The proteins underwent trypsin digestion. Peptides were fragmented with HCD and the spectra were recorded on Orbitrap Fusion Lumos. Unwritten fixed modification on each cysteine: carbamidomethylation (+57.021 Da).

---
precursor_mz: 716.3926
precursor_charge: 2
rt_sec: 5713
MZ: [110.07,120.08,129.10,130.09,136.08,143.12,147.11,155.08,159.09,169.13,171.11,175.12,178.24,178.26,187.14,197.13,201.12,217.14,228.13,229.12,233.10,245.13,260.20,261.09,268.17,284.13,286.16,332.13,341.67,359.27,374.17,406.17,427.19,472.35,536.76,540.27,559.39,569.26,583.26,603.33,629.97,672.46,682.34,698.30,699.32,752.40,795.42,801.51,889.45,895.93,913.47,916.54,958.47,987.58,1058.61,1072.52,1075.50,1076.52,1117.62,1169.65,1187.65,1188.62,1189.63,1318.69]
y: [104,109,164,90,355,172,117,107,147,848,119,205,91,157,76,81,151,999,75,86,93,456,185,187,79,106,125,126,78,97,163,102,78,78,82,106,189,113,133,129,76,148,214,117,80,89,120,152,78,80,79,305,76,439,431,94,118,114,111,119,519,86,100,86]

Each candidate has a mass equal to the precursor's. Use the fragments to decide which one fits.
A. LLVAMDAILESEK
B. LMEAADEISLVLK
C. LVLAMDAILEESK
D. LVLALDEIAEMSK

LMEAADEISLVLK, candidate B.

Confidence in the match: very strong
Fragment ions:
ion	m/z
y1-H2O+	129.10
y1-NH3+	130.09
y1+	147.11
int IS	201.12
a2+	217.14
int ME-CO	233.10
b2+	245.13
y2+	260.20
int ME	261.09
int MEA	332.13
y3+	359.27
b3+	374.17
y4+	472.35
y5+	559.39
y6+	672.46
y7+	801.51
y8+	916.54
y9+	987.58
y10+	1058.61
y11-H2O+	1169.65
y11+	1187.65
y12+	1318.69